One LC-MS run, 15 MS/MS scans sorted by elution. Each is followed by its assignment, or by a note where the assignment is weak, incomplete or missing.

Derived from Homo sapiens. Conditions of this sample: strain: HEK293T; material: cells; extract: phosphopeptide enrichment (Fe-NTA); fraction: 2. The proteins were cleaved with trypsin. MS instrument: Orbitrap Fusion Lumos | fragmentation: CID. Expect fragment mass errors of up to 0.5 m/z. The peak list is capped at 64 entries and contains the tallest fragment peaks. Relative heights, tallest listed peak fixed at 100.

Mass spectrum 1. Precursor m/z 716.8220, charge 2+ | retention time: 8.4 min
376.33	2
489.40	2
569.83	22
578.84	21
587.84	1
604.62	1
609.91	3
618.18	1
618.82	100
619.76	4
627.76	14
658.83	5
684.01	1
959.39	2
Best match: [+229.1629]-S[+79.9663]RS[+79.9663]GS[+79.9663]IK[+229.1629] (75%)
Annotated peaks: y1 (376.33); y2 (489.40); b6-H3PO4 (959.39)

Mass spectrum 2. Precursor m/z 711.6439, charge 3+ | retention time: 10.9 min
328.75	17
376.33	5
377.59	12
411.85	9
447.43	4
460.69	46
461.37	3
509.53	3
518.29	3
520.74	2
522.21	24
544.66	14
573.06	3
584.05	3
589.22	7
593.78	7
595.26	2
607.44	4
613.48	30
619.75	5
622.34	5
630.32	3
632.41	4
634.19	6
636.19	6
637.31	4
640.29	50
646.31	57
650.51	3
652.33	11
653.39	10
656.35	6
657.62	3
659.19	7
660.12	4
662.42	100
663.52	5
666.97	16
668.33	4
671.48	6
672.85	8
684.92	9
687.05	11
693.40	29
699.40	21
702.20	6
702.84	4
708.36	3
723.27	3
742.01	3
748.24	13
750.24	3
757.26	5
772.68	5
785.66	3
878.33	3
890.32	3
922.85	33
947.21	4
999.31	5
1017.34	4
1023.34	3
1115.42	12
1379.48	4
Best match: [+229.1629]-K[+229.1629]S[+79.9663]PS[+79.9663]PAGGGSS[+79.9663]PYSR (90%); or [+229.1629]-K[+229.1629]S[+79.9663]PS[+79.9663]PAGGGS[+79.9663]SPYSR (10%)
Modifications: a TMT 6/10/11-plex tag on the N-terminus, a TMT 6/10/11-plex tag on K1, phosphorylation on S2, phosphorylation on S4 and phosphorylation on S11 | Monoisotopic mass: 2131.9148 Da | Residues the ladder does not order: K1-S2, P3-A6, G8-S11, P12-R15
Annotated peaks, taking the likeliest candidate: b2-H3PO4++ (328.75); b2++ or b3-H3PO4++ (377.59); b4-H3PO4++ or y10-H3PO4++ (460.69); y4 (522.21); b6-H3PO4++ (544.66); b6++ (593.78); b7-H2O++ (613.48); b7++ (622.34); b9-H3PO4++ (630.32); b2-H3PO4 (656.35); b11-H3PO4++ (757.26); y8 (890.32); y9 (947.21); y11 or b5 (1115.42); y13 (1379.48)

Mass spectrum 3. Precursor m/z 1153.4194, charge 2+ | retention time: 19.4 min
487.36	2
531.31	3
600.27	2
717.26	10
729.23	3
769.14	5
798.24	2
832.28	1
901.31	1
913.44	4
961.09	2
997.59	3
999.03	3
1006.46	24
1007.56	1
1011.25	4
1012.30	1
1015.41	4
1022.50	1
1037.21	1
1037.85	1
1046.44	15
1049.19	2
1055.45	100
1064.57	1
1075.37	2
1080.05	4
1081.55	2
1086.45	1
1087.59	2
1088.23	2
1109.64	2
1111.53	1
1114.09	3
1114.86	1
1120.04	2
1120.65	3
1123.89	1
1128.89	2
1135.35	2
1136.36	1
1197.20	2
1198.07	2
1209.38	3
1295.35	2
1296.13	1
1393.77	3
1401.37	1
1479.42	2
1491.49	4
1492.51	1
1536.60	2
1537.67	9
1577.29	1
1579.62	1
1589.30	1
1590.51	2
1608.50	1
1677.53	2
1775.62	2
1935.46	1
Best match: [+229.1629]-QEIES[+79.9663]DS[+79.9663]ES[+79.9663]DGELQDR (98%)
Modifications: a TMT 6/10/11-plex tag on the N-terminus, phosphorylation on S5, phosphorylation on S7 and phosphorylation on S9 | Monoisotopic mass: 2304.8276 Da | Residues the ladder does not order: Q1-E4, S5-D6, S7-D10, G11-E12, L13-R16
Annotated peaks: y4 (531.31); y6 (717.26); b4 (729.23); b5-H3PO4 (798.24); y8-H3PO4 (901.31); b6-H3PO4 (913.44); b6 (1011.25); b6 isotope (1012.30); b8-H3PO4 (1209.38); y10 (1295.35); y12-H3PO4 (1479.42); b10-H3PO4 (1491.49); b10-H3PO4 isotope (1492.51); y13-H3PO4 (1608.50); b12-H3PO4 (1677.53); b12 (1775.62)

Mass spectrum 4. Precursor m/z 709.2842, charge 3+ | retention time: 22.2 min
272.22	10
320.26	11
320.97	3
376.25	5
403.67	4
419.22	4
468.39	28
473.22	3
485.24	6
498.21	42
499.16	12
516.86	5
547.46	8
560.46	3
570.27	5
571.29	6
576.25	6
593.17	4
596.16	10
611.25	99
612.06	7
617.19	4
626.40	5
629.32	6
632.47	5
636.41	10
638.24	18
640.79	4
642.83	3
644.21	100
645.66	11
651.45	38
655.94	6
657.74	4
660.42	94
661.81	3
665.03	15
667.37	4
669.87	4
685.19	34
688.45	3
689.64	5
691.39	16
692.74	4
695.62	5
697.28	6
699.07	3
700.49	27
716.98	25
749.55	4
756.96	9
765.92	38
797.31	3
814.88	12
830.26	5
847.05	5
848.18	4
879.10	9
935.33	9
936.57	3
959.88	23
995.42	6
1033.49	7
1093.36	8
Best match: [+229.1629]-RAS[+79.9663]IS[+79.9663]EPS[+79.9663]DTDPEPR (80%); or [+229.1629]-RAS[+79.9663]IS[+79.9663]EPSDT[+79.9663]DPEPR (10%)
Annotated peaks, taking the likeliest candidate: y2 (272.22); b4-H3PO4++ (320.26); b5-H3PO4++ (403.67); b6-H3PO4++ (468.39); y4 (498.21); y4 isotope (499.16); b7-H3PO4++ (516.86); y9++ (547.46); y5-NH3 or a3 (596.16); b9-H3PO4++ (657.74); y6-NH3 (697.28); b11-H3PO4++ (765.92); b13-H3PO4++ (879.10); b6-H3PO4 (935.33); y9-H3PO4 (995.42); b6 (1033.49); y9 (1093.36)

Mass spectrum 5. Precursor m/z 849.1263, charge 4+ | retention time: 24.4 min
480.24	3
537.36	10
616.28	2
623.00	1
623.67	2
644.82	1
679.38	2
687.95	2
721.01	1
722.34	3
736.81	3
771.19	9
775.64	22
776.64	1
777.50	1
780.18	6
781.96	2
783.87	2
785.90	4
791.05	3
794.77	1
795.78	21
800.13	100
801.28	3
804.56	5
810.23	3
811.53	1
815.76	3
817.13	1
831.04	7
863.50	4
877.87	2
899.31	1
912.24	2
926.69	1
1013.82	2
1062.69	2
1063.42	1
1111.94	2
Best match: [+229.1629]-ENQSEGK[+229.1629]GS[+79.9663]DS[+79.9663]DS[+79.9663]EGDNPEK[+229.1629]K[+229.1629] (70%); or [+229.1629]-ENQS[+79.9663]EGK[+229.1629]GSDS[+79.9663]DS[+79.9663]EGDNPEK[+229.1629]K[+229.1629] (20%)
Annotated peaks, taking the likeliest candidate: y4++ (480.24); y5++ (537.36); b9-H3PO4++ (679.38); y8++ (687.95); y9-H3PO4++ (722.34); b10-H3PO4++ (736.81); y9++ (771.19); y10-H3PO4++ (780.18); b10++ (785.90); y11-H3PO4++ (863.50); b12-H3PO4++ (877.87); b16-H3PO4++ (1111.94)

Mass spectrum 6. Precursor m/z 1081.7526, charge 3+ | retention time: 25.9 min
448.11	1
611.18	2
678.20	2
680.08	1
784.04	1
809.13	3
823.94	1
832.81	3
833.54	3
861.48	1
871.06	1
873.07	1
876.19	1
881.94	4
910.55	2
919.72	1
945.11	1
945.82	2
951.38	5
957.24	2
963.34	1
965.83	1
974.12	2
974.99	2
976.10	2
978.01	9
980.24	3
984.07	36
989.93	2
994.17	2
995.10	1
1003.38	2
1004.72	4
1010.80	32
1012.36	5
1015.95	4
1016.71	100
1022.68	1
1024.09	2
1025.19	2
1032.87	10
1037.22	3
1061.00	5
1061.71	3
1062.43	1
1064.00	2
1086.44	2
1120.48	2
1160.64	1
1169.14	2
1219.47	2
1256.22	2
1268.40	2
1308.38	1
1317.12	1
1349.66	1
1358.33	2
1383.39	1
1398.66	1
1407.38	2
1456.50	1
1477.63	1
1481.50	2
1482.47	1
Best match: [+229.1629]-VS[+79.9663]DS[+79.9663]ESEGPQK[+229.1629]GPAS[+79.9663]DS[+79.9663]ETEDASR (70%); or [+229.1629]-VS[+79.9663]DS[+79.9663]ESEGPQK[+229.1629]GPAS[+79.9663]DSET[+79.9663]EDASR (10%); or [+229.1629]-VS[+79.9663]DSES[+79.9663]EGPQK[+229.1629]GPAS[+79.9663]DS[+79.9663]ETEDASR (10%)
Annotated peaks, taking the likeliest candidate: b3 (611.18); b5-H3PO4 (809.13); b11-H3PO4++ (832.81); b11++ (881.94); y15-H2O++ (974.99); y15++ (984.07); b6 (994.17); b6 isotope (995.10); y17-H3PO4++ (1012.36); y16++ (1032.87); y17++ (1061.00)

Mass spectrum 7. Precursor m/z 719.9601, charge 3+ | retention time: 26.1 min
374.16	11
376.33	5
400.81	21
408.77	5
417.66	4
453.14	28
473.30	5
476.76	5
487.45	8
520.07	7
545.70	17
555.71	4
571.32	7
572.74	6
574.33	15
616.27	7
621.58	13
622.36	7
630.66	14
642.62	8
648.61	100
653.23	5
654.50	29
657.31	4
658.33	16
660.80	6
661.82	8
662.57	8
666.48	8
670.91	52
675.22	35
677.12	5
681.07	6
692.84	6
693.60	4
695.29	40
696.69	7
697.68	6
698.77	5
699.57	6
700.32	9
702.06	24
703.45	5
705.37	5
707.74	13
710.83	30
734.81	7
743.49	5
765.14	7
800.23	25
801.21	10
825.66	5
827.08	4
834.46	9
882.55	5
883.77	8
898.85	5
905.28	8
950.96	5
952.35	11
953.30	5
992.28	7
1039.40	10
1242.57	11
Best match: [+229.1629]-AAS[+79.9663]PES[+79.9663]ASST[+79.9663]PESLQAR (60%); or [+229.1629]-AAS[+79.9663]PES[+79.9663]ASS[+79.9663]TPESLQAR (30%)
Annotated peaks, taking the likeliest candidate: y3 (374.16); y7++ (400.81); y4 (487.45); b8++ (545.70); y5 (574.33); b10-H3PO4++ (630.66); y12-H3PO4++ (648.61); b10-H2O++ (670.91); y6 (703.45); y7 (800.23); y7 isotope (801.21); b6-H3PO4 (834.46); b14-H2O++ (883.77); b7-H3PO4 (905.28)

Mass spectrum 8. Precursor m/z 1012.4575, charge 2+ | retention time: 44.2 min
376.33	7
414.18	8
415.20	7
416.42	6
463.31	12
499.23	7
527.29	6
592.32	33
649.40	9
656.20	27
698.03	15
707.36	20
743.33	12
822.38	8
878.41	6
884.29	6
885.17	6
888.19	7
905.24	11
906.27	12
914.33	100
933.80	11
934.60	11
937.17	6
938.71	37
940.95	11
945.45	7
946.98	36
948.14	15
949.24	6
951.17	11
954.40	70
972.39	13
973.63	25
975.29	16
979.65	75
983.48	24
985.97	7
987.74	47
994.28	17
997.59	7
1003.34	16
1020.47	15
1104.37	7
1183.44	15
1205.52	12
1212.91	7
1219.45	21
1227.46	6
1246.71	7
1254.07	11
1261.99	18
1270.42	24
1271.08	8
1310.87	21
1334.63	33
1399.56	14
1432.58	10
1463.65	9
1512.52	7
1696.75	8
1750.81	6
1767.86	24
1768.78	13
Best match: [+229.1629]-PSIESYS[+79.9663]EDDESK[+229.1629] (99%)
Modifications: a TMT 6/10/11-plex tag on the N-terminus, phosphorylation on S7 and a TMT 6/10/11-plex tag on K13 | Monoisotopic mass: 2022.9077 Da | Residues the ladder does not order: P1-S2, S7-E8
Annotated peaks: y1 (376.33); b2 (414.18); y2 (463.31); a3 (499.23); b3 (527.29); y3 (592.32); b4 (656.20); y4 (707.36); b5 (743.33); y5 (822.38); a6 (878.41); b6 (906.27); b7-H3PO4 (975.29); p-H2O++ (1003.34); y7-H3PO4 (1020.47); b8-H3PO4 (1104.37); y8-H3PO4 (1183.44); b9-H3PO4 (1219.45); y9-H3PO4 (1270.42); b10-H3PO4 (1334.63); y10-H3PO4 (1399.56); b10 (1432.58); b11-H3PO4 (1463.65); y11-H3PO4 (1512.52)

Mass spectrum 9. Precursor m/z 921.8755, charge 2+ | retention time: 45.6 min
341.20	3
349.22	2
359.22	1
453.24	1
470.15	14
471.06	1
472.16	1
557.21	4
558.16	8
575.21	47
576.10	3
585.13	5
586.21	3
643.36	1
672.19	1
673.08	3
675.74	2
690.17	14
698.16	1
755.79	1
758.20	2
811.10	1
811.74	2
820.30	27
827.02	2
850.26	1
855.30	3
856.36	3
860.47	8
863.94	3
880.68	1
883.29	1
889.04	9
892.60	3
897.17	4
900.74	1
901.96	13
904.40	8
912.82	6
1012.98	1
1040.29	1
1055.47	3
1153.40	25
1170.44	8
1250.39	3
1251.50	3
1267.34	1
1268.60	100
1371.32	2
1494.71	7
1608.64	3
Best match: [+229.1629]-ELNGDS[+79.9663]DLDPENES (99%)
Modifications: a TMT 6/10/11-plex tag on the N-terminus and phosphorylation on S6 | Monoisotopic mass: 1841.7407 Da | Residues the ladder does not order: E1-L8, P10-E11, E13-S14
Annotated peaks: y5-H2O (557.21); y5 (575.21); y5 isotope (576.10); y6-NH3 (673.08); y6 (690.17); a6 (897.17); p-H2O++ (912.82); b8-H3PO4 (1055.47); b8 (1153.40); b9-H3PO4 (1170.44); b9-H2O (1250.39); b9-NH3 (1251.50); b9 (1268.60); b11 (1494.71); b12 (1608.64)

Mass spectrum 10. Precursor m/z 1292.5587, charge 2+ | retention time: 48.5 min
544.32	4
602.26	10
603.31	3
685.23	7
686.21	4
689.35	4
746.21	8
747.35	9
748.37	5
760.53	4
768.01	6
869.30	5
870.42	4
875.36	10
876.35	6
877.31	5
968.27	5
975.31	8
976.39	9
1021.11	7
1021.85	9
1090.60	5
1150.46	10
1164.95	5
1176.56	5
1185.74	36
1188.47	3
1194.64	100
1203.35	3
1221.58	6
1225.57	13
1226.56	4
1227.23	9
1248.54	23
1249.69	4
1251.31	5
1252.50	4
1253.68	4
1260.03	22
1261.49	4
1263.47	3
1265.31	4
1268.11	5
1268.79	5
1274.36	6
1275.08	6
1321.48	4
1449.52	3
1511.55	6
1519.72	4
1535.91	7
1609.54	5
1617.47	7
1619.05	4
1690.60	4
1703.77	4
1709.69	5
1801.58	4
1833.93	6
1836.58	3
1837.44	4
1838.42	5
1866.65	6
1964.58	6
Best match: [+229.1629]-VLQDS[+79.9663]DS[+79.9663]ETEDTNASPEK[+229.1629] isolated at M+1 (65%); or [+229.1629]-VLQDSDS[+79.9663]ET[+79.9663]EDTNASPEK[+229.1629] isolated at M+1 (10%); or [+229.1629]-VLQDS[+79.9663]DSET[+79.9663]EDTNASPEK[+229.1629] isolated at M+1 (5%); or [+229.1629]-VLQDS[+79.9663]DS[+79.9663]ETEDTN[+0.9840]ASPEK[+229.1629] (5%)
Annotated peaks, taking the likeliest candidate: y3 (602.26); y3 isotope (603.31); b4 (685.23); b4 isotope (686.21); y4 (689.35); b6-H3PO4 (869.30); b6-H3PO4 isotope (870.42); y7 (975.31); y8 (1090.60); b8 (1263.47); y11 (1449.52); b12 (1709.69); a14 (1866.65); b15-NH3 (1964.58)

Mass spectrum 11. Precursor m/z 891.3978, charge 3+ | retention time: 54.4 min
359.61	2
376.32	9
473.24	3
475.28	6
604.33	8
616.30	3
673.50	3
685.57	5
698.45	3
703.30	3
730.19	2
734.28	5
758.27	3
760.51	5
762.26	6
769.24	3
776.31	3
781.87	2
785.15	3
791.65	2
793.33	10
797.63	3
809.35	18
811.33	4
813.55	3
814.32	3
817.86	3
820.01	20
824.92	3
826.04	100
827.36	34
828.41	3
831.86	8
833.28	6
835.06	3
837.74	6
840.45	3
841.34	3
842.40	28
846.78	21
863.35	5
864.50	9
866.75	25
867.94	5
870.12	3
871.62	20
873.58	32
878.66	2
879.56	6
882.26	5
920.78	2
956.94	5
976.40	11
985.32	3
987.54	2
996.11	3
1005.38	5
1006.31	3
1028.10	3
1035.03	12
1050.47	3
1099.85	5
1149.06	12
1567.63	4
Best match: [+229.1629]-DSSSQENMVEDC[+57.0215]LYET[+79.9663]VK[+229.1629] (90%)
Modifications: a TMT 6/10/11-plex tag on the N-terminus, carbamidomethylation on C12, phosphorylation on T16 and a TMT 6/10/11-plex tag on K18 | Monoisotopic mass: 2671.1800 Da | Residues the ladder does not order: D1-Q5, N7-V9, E10-T16
Annotated peaks: y1 (376.32); y2 (475.28); b9++ (604.33); b5 (734.28); b6 (863.35); b16-H3PO4++ (1050.47); b17++ (1149.06)

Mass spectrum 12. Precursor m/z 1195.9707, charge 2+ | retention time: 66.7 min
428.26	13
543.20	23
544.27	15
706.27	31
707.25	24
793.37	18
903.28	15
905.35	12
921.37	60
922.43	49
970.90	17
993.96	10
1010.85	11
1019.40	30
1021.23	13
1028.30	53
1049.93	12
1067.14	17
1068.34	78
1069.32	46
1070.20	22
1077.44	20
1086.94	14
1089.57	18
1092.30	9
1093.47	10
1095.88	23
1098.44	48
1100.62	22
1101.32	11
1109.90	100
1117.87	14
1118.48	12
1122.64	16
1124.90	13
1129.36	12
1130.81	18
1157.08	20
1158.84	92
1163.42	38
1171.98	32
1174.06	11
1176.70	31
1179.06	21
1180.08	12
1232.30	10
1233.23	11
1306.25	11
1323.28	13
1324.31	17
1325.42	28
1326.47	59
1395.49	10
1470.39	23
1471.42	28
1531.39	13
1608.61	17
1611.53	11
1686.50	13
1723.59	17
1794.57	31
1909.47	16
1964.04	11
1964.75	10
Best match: [+229.1629]-VVDYSQFQES[+79.9663]DDADEDYG (90%)
Modifications: a TMT 6/10/11-plex tag on the N-terminus and phosphorylation on S10 | Monoisotopic mass: 2389.9314 Da | Residues the ladder does not order: V1-V2, Q8-E9, S10-G18
Annotated peaks: b2 (428.26); b3 (543.20); b4 (706.27); b5 (793.37); b6-H2O (903.28); b6 (921.37); b7 (1068.34); b7 isotope (1069.32); y11-NH3 (1306.25); y11 (1323.28); b9 (1325.42); y12 (1470.39); y17-H3PO4 (1964.75)

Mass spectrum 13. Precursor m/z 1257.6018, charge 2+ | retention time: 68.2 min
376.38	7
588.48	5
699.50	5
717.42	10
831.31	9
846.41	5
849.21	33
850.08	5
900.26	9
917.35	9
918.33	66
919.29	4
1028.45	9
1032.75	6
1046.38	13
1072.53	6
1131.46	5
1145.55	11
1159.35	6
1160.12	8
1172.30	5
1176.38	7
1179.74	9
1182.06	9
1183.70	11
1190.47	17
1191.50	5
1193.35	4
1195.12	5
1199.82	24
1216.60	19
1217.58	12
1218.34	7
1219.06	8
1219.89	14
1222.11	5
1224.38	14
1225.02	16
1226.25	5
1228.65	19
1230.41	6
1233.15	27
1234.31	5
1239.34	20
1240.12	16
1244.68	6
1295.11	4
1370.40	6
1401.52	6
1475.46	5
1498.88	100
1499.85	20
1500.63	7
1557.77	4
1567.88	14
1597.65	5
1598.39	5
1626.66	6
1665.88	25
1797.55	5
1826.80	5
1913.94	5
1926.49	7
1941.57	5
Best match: [+229.1629]-N[+0.9840]GTSGSDS[+79.9663]PGQAVEAEEIVK[+229.1629] (90%)
Modifications: a TMT 6/10/11-plex tag on the N-terminus, deamidation on N1, phosphorylation on S8 and a TMT 6/10/11-plex tag on K20 | Monoisotopic mass: 2513.1940 Da | Residues the ladder does not order: N1-D7, G10-Q11, I18-V19
Annotated peaks: y1 (376.38); y3 (588.48); y4-H2O (699.50); y4 (717.42); b7-H2O (831.31); y5 (846.41); b7 (849.21); b7 isotope (850.08); y6 (917.35); b8-H3PO4 (918.33); b8-H3PO4 isotope (919.29); y7-H2O (1028.45); y7 (1046.38); b10-H3PO4 (1072.53); y8 (1145.55); y9 (1216.60); y9 isotope (1217.58); b13-H3PO4 (1370.40); y11 (1401.52); y12 (1498.88); y12 isotope (1499.85); y13-H3PO4 (1567.88); b14 (1597.65); y13 (1665.88); b16 (1797.55); y16-H3PO4 (1826.80); y17-H3PO4 (1913.94); b17 (1926.49); b18-H3PO4 (1941.57)

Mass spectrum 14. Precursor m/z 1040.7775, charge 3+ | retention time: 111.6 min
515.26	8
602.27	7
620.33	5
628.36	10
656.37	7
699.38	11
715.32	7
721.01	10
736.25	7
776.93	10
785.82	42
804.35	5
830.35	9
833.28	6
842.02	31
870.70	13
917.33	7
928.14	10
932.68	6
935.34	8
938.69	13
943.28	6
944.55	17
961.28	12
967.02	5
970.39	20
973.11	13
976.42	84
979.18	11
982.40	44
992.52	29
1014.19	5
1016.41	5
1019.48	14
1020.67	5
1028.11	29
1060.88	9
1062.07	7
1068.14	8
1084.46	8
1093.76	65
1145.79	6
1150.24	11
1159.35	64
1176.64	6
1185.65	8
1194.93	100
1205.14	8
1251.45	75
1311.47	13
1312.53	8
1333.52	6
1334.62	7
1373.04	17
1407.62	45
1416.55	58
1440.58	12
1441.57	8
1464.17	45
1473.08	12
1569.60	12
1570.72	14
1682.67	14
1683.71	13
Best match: [+229.1629]-ALGGEDS[+79.9663]ENEEELGDEAMMALDQSLAS (90%)
Modifications: a TMT 6/10/11-plex tag on the N-terminus and phosphorylation on S7 | Monoisotopic mass: 3119.3039 Da | Residues the ladder does not order: A1-E10, D22-Q23, A26-S27
Annotated peaks: y6-H2O (602.27); y6 (620.33); y7-H2O (715.32); b11++ (721.01); y8 (804.35); b13++ (842.02); b14++ (870.70); y9-H2O (917.33); b15++ (928.14); y9 (935.34); b16-H3PO4++ (943.28); b8-H3PO4 (970.39); b17-H3PO4++ (979.18); b16++ (992.52); b17++ (1028.11); b18++ (1093.76); b20-H3PO4++ (1145.79); b19++ (1159.35); b20-H2O++ (1185.65); b20++ (1194.93); b21++ (1251.45); b10 (1311.47); b10 isotope (1312.53); b23++ (1373.04); b24++ (1416.55); b11 (1440.58); b11 isotope (1441.57); b25++ (1473.08); b12 (1569.60); b12 isotope (1570.72); b13 (1682.67); b13 isotope (1683.71)

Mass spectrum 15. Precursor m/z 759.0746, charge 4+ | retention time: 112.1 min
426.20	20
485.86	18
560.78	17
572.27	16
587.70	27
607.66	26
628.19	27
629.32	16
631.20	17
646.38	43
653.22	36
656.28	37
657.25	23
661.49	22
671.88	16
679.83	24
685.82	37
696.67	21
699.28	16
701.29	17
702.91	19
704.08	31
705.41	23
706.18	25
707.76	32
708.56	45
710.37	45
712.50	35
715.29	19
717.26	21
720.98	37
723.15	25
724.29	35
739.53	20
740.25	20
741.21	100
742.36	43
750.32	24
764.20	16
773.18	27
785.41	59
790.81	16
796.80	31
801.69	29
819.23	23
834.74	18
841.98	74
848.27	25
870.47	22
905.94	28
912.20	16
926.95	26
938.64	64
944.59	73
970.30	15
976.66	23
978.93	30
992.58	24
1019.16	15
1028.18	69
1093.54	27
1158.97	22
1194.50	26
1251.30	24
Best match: [+229.1629]-ALGGEDS[+79.9663]ENEEELGDEAMMALDQSLA (60%)
Annotated peaks: y6 (646.38); y7 (717.26); b13++ (841.98); y8 (848.27); b14++ (870.47); b17-H3PO4++ (978.93); b16++ (992.58); b17-H2O++ (1019.16); b17++ (1028.18); b18++ (1093.54); b19++ (1158.97); b20++ (1194.50); b21++ (1251.30)